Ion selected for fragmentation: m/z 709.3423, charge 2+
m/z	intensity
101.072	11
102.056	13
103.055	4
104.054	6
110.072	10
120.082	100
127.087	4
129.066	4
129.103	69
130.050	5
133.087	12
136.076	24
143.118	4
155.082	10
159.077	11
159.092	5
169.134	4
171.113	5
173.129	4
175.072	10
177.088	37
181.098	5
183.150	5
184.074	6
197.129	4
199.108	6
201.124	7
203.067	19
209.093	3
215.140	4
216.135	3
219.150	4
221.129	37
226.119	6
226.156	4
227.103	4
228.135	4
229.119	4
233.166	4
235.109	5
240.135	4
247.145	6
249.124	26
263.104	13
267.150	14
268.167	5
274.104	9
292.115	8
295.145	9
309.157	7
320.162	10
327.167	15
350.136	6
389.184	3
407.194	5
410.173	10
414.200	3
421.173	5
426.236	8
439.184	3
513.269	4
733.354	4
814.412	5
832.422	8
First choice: TFASPTQVFFDSA
Certainty: 99%
Modified residues: none
Chemical formula: C66H92N14O21
Calculated mass: 1416.6561 Da
Precursor mass error: +9.8 ppm
Explained intensity: 64%
Bond coverage: 8 of 12
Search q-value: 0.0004
Protein: ATP synthase F(1) complex subunit delta, mitochondrial (Atp5f1d, Q9D3D9)
Measured neutral mass: 1416.670 Da
Stretches of unproven order: T1-F2, P5-Q7, S12-A13
Assignments:
101.072	11	imm Q
102.056	13	none
103.055	4	none
104.054	6	none
110.072	10	none
120.082	100	imm F
127.087	4	none
129.066	4	none
129.103	69	none
130.050	5	none
133.087	12	none
136.076	24	none
143.118	4	none
155.082	10	none
159.077	11	y2-H2O+
159.092	5	none
169.134	4	none
171.113	5	internal PT-CO
173.129	4	none
175.072	10	internal DS-CO
177.088	37	y2+
181.098	5	internal PT-H2O
183.150	5	none
184.074	6	none
197.129	4	none
199.108	6	internal PT
201.124	7	none
203.067	19	internal DS
209.093	3	none
215.140	4	none
216.135	3	none
219.150	4	internal VF-CO
221.129	37	a2+
226.119	6	none
226.156	4	none
227.103	4	none
228.135	4	internal QV
229.119	4	none
233.166	4	none
235.109	5	internal FD-CO
240.135	4	none
247.145	6	internal VF
249.124	26	b2+
263.104	13	internal FD
267.150	14	internal FF-CO
268.167	5	none
274.104	9	y3-H2O+
292.115	8	y3+
295.145	9	internal FF
309.157	7	internal PTQ-H2O
320.162	10	b3+
327.167	15	internal PTQ
350.136	6	internal FDS
389.184	3	b4-H2O+
407.194	5	b4+
410.173	10	internal FFD
414.200	3	internal SPTQ
421.173	5	y4-H2O+
426.236	8	internal PTQV
439.184	3	y4+
513.269	4	none
733.354	4	b7+
814.412	5	b8-H2O+
832.422	8	b8+

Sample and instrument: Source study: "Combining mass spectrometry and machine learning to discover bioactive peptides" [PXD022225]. organism=Mus musculus. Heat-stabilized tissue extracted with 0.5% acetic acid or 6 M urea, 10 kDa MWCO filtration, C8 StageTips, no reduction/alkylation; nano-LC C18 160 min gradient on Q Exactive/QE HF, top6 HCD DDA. Sample conditions: material: brain; strain: C57BL/KS; genotype: Lepr db/+; health: lean control; time: age 15 weeks. Undigested sample; no protease applied. Acquired with HCD fragmentation.